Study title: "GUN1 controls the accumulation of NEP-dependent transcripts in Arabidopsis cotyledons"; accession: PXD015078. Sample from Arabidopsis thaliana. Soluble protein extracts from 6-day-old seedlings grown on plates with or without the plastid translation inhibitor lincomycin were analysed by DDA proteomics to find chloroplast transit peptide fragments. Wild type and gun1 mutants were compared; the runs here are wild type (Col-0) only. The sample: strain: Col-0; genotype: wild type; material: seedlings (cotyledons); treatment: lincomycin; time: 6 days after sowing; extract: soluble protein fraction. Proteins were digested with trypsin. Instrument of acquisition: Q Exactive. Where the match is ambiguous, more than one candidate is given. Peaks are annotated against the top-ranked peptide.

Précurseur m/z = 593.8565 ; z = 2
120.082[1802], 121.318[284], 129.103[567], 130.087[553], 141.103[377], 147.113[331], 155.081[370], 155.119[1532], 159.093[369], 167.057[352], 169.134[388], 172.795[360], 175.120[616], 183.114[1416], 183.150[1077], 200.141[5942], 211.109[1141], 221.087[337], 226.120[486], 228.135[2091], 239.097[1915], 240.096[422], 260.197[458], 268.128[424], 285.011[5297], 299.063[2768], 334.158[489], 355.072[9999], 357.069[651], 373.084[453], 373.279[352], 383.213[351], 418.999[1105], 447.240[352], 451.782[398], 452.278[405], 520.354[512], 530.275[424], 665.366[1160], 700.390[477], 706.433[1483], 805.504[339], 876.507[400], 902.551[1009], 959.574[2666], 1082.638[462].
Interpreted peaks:
147.113	y1 +K
260.197	y2 +L
373.279	y3 +L
520.354	y4 +F
706.433	y5 +W
805.504	y6 +V
902.551	y7 +P
451.782	y7^2+
959.574	y8 +G
228.135	b2 +NL
129.103	y1-18
130.087	y1-17
211.109	b2-17
268.128	b3-17
200.141	a2
447.240	WFL internal
530.275	PVWF internal
120.082	immonium F
159.093	immonium W
Top candidate: NLGPVWFLLK
Certainty: near certain
PTMs: none
Chemical formula: C60H91N13O12
Monoisotopic mass: 1185.6910 Da
Precursor error: +6.3 ppm
Bond coverage: 8 of 9
Measured neutral mass: 1185.698 Da
Order taken from the database: N1-L2